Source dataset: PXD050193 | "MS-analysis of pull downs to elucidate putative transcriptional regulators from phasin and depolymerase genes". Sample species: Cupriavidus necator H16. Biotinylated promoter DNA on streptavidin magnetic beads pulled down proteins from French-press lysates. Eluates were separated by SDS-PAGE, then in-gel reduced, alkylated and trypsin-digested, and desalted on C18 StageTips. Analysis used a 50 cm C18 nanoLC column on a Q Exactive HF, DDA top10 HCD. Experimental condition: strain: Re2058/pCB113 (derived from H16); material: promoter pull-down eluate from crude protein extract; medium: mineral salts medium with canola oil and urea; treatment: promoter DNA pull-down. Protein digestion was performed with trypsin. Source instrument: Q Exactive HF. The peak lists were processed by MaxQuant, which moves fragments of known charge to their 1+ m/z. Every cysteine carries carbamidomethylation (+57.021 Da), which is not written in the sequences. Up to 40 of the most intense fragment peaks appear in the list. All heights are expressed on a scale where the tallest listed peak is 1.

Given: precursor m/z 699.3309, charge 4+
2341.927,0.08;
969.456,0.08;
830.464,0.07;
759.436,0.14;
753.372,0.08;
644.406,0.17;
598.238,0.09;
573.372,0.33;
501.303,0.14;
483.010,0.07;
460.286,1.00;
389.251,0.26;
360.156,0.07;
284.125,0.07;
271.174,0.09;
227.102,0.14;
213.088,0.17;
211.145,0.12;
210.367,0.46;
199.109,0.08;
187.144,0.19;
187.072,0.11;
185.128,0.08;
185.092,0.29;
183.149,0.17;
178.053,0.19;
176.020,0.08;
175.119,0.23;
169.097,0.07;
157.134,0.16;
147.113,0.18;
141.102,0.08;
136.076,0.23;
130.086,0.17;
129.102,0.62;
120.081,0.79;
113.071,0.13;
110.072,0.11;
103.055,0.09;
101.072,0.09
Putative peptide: LPEGMKEPSPPM[+15.9949]GHEDTDADAIATIR (0.80); alternatively LPEGM[+15.9949]KEPSPPMGHEDTDADAIATIR (0.10)
The peaks do not settle the modification site.
Protein match: Ribosomal silencing factor RsfS (rsfS, Q0KD63)
Location: 152-177
Annotated peaks (first sequence):
2341.927,0.08 "?";
969.456,0.08 "b9";
830.464,0.07 "y8";
759.436,0.14 "y7";
753.372,0.08 "?";
644.406,0.17 "y6";
598.238,0.09 "?";
573.372,0.33 "y5";
501.303,0.14 "?";
483.010,0.07 "?";
460.286,1.00 "y4";
389.251,0.26 "y3";
360.156,0.07 "?";
284.125,0.07 "int. PEG";
271.174,0.09 "y2-NH3";
227.102,0.14 "?";
213.088,0.17 "?";
211.145,0.12 "b2";
210.367,0.46 "?";
199.109,0.08 "?";
187.144,0.19 "?";
187.072,0.11 "?";
185.128,0.08 "?";
185.092,0.29 "?";
183.149,0.17 "a2";
178.053,0.19 "?";
176.020,0.08 "?";
175.119,0.23 "y1";
169.097,0.07 "?";
157.134,0.16 "?";
147.113,0.18 "?";
141.102,0.08 "?";
136.076,0.23 "?";
130.086,0.17 "?";
129.102,0.62 "?";
120.081,0.79 "?";
113.071,0.13 "?";
110.072,0.11 "Imm-H";
103.055,0.09 "?";
101.072,0.09 "?"